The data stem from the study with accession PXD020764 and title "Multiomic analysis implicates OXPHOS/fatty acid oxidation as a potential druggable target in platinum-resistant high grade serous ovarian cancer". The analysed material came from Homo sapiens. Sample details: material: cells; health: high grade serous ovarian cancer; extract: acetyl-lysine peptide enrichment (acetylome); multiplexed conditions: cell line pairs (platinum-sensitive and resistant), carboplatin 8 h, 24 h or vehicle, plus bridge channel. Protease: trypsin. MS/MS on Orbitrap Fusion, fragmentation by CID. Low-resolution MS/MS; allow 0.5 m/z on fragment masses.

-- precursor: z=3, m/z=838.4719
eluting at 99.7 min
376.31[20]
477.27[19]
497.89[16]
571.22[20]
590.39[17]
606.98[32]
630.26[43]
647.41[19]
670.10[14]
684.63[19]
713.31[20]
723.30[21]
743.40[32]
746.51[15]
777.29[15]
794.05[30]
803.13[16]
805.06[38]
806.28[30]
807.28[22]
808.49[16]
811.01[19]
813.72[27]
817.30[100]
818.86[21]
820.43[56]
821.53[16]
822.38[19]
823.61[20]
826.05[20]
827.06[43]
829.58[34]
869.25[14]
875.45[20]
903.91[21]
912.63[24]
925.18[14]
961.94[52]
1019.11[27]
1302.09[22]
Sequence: [TMT6plex]-VSLDVNHFAPDELTVK[Acetyl]TK[TMT6plex]
Estimated confidence: high
PTMs: a TMT 6/10/11-plex tag on the N-terminus, acetylation on K16 and a TMT 6/10/11-plex tag on K18
Elemental formula: C108[13C]8H187N25[15N]2O34
Calculated monoisotopic mass: 2512.3943 Da
Precursor error: -0.2 ppm
Share of listed intensity explained: 24%
Cleavages seen: 9 of 17
Protein match: Heat shock protein beta-1 (HSPB1, P04792)
Protein positions: 97-114
Residues the ladder does not order: V1-V5, N6-H7, P10-E12, L13-T14
What each peak is: y1 (376.31), y2 (477.27), b7^2+ (497.89), b8^2+ (571.22), b9^2+ (606.98), y3 (647.41), b5 (743.40), y4 (746.51), b12^2+ (777.29), b14-H2O^2+ (875.45), b15-H2O^2+ (925.18), b16^2+ (1019.11)